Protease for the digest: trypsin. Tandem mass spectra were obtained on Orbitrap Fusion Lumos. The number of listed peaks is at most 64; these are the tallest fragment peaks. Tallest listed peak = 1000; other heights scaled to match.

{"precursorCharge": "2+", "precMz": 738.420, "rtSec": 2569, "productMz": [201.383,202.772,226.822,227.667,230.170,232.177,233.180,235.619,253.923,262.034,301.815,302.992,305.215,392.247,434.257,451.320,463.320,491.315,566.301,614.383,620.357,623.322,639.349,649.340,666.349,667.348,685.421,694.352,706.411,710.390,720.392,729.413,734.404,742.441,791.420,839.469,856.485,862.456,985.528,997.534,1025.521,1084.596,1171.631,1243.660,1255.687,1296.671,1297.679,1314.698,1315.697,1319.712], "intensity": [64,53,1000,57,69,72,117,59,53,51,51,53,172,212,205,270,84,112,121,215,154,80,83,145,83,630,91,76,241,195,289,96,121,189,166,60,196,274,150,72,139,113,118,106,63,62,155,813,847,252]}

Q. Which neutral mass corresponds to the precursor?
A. 1474.825 Da, from (m/z − 1.00728) × 2.

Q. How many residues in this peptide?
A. Its length is 8 residues.

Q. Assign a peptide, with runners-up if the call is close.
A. [+304.2071]-SVENGAYK[+304.2071]
Est. probability: 0.99
Close rivals: none in contention

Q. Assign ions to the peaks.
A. 451.32: y1, 614.38: y2, 685.42: y3, 742.44: y4, 856.49: y5, 985.53: y6, 1084.60: y7, 392.25: b1, 491.32: b2, 620.36: b3, 734.40: b4, 791.42: b5, 862.46: b6, 1025.52: b7, 463.32: a2, 706.41: a4, 997.53: a7, 729.41: p-H2O 2+, 305.22: whole tag

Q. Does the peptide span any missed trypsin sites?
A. Missed sites: 0.

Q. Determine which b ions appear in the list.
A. b1, b2, b3, b4, b5, b6 and b7.

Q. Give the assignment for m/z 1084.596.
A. The annotation at m/z 1084.596 is y7, which stands for the last 7 residues (VENGAYK), charge 1+.